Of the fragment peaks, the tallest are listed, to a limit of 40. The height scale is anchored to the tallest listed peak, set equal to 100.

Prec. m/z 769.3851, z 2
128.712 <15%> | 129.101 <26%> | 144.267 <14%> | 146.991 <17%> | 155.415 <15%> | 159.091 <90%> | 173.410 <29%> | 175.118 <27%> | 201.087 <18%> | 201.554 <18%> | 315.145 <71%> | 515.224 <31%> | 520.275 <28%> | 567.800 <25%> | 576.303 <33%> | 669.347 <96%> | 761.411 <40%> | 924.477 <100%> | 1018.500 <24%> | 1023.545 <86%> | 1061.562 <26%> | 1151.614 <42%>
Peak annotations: 159.091 immonium W | 175.118 y1 | 201.087 b2 | 315.145 internal WQ | 515.224 b4 | 520.275 internal VYKE | 567.800 y9-NH3++ | 576.303 y9++ | 669.347 y10++ | 761.411 y6 | 924.477 y7 | 1023.545 y8 | 1151.614 y9
Proposed sequence: AEWQVYKEEISR (prob. 0.99)
Formula: C69H104N18O22 | Precursor error: -1.0 ppm | Explained intensity: 79% | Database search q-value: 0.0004 | Protein: Transcription factor A, mitochondrial (TFAM, Q00059) | Location: 105-116 | Measured neutral mass: 1536.756 Da | Stretches of unproven order: A1-E2, K7-S11

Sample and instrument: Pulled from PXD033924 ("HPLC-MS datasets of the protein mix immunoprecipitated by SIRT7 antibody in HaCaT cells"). Derived from Homo sapiens. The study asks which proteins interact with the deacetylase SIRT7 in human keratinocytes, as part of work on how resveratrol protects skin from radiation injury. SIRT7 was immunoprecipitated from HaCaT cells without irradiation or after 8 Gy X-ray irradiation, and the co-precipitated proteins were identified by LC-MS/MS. The sample: strain: HaCaT; material: keratinocyte cell lysate; medium: DMEM with 10% fetal bovine serum. The protease here was trypsin. Fragmentation was carried out by HCD, with Orbitrap Fusion as the instrument.